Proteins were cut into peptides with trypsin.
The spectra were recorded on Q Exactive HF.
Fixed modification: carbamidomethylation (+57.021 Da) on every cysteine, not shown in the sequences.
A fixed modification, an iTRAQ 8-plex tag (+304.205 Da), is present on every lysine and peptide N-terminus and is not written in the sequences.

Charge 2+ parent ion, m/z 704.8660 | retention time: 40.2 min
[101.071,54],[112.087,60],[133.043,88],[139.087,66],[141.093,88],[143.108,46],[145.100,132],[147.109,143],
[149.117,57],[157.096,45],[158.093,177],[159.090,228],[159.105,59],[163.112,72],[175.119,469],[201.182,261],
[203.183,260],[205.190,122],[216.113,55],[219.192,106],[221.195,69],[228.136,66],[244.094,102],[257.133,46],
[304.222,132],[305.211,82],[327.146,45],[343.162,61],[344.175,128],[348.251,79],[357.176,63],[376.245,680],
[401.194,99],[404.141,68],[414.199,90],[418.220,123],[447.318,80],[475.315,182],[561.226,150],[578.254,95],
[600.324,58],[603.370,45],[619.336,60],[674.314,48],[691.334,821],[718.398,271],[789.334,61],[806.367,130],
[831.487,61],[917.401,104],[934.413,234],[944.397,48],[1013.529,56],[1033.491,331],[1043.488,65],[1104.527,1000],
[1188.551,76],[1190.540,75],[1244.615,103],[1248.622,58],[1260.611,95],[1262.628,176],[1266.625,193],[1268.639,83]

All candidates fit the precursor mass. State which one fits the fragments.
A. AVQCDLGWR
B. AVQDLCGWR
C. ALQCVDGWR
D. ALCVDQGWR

B, which is AVQDLCGWR. b and y ions with a match: 8 for A, 12 for B, 4 for C and 4 for D.

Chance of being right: 99%
Interpreted peaks: 691.334 y5, 376.245 b1, 175.119 y1, 1033.491 y8, 718.398 b4, 934.413 y7, 159.090 W immonium, 475.315 b2, 158.093 y1-NH3, 561.226 y4-NH3, 806.367 y6, 344.175 y2-NH3, 418.220 y3, 917.401 y7-NH3, 244.094 internal-QD, 401.194 y3-NH3, 578.254 y4, 133.043 C(cam) immonium, 305.211 whole tag, 447.318 a2, 348.251 a1, 404.141 internal-CGW, 228.136 internal-VQ, 357.176 internal-QDL, 831.487 b5, 789.334 y6-NH3, 343.162 internal-VQD, 112.087 R-NH3 immonium, 101.071 Q immonium, 674.314 y5-NH3, 603.370 b3